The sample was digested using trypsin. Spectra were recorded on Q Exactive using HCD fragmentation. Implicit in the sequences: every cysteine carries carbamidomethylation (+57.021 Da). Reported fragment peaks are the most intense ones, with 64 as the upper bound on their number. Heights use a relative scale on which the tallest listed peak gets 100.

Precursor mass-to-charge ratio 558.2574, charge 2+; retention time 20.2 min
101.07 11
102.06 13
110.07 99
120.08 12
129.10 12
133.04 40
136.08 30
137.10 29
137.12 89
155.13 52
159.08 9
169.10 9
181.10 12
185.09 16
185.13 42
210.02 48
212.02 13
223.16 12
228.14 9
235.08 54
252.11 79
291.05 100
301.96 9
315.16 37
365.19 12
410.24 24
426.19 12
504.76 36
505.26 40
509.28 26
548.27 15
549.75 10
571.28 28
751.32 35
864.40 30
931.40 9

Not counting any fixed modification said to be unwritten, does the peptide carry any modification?
Yes. To be listed: a heavy SILAC label on K9.

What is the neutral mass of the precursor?
1114.500 Da [(m/z − 1.00728) × 2].

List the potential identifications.
NHLGSYECK(+8) (confidence 99%)

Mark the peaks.
Imm-E	102.06
Imm-H	110.07
Imm-C(cam)	133.04
Imm-Y	136.08
y1-18	137.12
y1	155.13
b2-17	235.08
b2	252.11
y2	315.16
b3	365.19
y3-18	426.19
y6	751.32
y7	864.40

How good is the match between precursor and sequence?
Error +4.1 ppm vs. calculated m/z 558.2551.

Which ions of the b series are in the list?
b2 and b3.

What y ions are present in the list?
y1, y2, y6 and y7.

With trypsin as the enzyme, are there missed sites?
Zero missed sites.